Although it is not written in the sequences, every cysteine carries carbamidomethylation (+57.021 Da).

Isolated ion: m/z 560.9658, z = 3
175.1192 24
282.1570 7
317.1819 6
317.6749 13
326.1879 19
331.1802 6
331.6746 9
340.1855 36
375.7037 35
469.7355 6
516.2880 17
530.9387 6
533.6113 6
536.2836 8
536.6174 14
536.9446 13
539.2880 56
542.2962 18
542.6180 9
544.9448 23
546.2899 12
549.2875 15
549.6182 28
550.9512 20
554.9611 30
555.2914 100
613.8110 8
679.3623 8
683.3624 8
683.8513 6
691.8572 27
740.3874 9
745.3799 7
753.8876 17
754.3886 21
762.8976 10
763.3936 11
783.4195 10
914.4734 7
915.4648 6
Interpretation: QR(me)GVSHAMGGR(me)GGINR
Match probability: 90%
Lower-ranked matches: none found
Mods: methylation on R2 and methylation on R11
Precursor error: +0.3 ppm
Intensity explained: 53%
Taxon: Homo sapiens
Observed mass: 1679.876 Da
Residues whose order the peaks leave open: Q1-R2, G3-V4, S5-H6, M8-G9, G10-R11, G12-N15
Marked peaks:
175.12: y1
282.16: b2-NH3
331.18: b6-H2O++
331.67: b6-NH3++
340.19: b6++
375.70: b7++
469.74: b9++
516.29: y5
554.96: prec-H2O+++
555.29: prec-NH3+++
613.81: y12++
679.36: b6
691.86: y14++
745.38: b15-NH3++
753.89: b15++
754.39: b15++ isotope
783.42: y8-NH3

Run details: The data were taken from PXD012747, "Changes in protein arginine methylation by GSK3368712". The biological material was derived from Homo sapiens. Proteins were cut into peptides with trypsin. Frag. method: HCD.